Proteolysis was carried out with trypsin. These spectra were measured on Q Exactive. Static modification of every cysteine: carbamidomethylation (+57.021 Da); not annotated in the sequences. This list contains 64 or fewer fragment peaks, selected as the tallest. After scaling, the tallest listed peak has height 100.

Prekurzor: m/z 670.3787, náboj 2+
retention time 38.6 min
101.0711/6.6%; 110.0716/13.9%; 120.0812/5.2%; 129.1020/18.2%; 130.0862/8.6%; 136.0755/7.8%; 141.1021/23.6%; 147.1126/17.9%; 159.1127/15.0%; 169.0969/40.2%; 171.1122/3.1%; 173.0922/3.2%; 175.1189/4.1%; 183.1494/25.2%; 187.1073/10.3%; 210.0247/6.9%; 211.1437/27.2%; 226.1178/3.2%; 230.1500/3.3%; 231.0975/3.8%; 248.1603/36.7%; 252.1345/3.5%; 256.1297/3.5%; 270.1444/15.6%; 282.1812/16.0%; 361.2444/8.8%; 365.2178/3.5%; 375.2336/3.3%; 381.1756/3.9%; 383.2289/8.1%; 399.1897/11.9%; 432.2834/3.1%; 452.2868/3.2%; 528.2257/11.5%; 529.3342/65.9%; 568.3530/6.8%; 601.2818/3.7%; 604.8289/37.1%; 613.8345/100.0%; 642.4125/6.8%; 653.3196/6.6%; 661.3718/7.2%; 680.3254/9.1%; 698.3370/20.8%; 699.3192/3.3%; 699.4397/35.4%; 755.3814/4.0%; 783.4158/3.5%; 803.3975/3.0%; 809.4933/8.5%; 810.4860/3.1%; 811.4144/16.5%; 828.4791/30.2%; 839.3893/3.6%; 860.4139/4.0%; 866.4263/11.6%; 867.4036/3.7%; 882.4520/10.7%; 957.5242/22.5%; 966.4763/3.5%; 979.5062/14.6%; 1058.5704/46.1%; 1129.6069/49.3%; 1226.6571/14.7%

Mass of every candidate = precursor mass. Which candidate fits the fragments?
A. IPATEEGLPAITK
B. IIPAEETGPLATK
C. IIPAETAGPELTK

Candidate A. b and y ions with a match: 19 for A, 7 for B and 6 for C.

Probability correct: 99%
Fragment assignments:
y1-H2O+ 129.10
y1-NH3+ 130.09
internal PA-CO 141.10
y1+ 147.11
internal PA 169.10
internal GL 171.11
internal AT 173.09
a2+ 183.15
b2+ 211.14
y2-H2O+ 230.15
internal TE 231.10
y2+ 248.16
internal PAT-H2O 252.13
internal PAT 270.14
b3+ 282.18
y3+ 361.24
b4-H2O+ 365.22
b4+ 383.23
internal PATE 399.19
y4+ 432.28
internal PATEE 528.23
y5+ 529.33
y12-H2O++ 604.83
y12++ 613.83
y6+ 642.41
prec-H2O++ 661.37
b7-H2O+ 680.33
b7+ 698.34
y7+ 699.44
b8+ 811.41
y8+ 828.48
y9+ 957.52
b10+ 979.51
y10+ 1058.57
y11+ 1129.61
y12+ 1226.66